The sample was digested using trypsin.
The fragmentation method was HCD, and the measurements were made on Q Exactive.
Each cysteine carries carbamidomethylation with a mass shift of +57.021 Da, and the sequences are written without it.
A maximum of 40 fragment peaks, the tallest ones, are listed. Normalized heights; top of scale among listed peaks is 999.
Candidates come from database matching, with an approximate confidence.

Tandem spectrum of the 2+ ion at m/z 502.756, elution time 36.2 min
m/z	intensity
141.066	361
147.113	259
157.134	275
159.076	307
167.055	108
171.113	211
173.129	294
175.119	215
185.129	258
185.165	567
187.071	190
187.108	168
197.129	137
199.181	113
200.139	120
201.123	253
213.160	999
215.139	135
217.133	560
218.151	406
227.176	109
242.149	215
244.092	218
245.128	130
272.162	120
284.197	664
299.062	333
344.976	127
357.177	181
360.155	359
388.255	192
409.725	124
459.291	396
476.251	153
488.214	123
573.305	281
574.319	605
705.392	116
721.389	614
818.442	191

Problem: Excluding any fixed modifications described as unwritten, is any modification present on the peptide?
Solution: No modification to report.

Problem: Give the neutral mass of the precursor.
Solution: A neutral mass of 1003.497 Da follows from (m/z − 1.00728) × 2.

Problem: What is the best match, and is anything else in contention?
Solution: ADPFDAGLAK
P(correct): 99%

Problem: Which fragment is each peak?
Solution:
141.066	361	unassigned
147.113	259	y1
157.134	275	unassigned
159.076	307	a2
167.055	108	unassigned
171.113	211	unassigned
173.129	294	unassigned
175.119	215	unassigned
185.129	258	unassigned
185.165	567	unassigned
187.071	190	b2
187.108	168	unassigned
197.129	137	unassigned
199.181	113	unassigned
200.139	120	y2-H2O
201.123	253	y2-NH3
213.160	999	unassigned
215.139	135	unassigned
217.133	560	unassigned
218.151	406	y2
227.176	109	unassigned
242.149	215	internal-AGL
244.092	218	internal-DAG
245.128	130	unassigned
272.162	120	unassigned
284.197	664	unassigned
299.062	333	unassigned
344.976	127	unassigned
357.177	181	internal-DAGL
360.155	359	internal-DPF
388.255	192	y4
409.725	124	y8²⁺
459.291	396	y5
476.251	153	unassigned
488.214	123	internal-PFDAG
573.305	281	unassigned
574.319	605	y6
705.392	116	unassigned
721.389	614	y7
818.442	191	y8

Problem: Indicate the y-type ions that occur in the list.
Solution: y1, y2, y4, y5, y6, y7 and y8.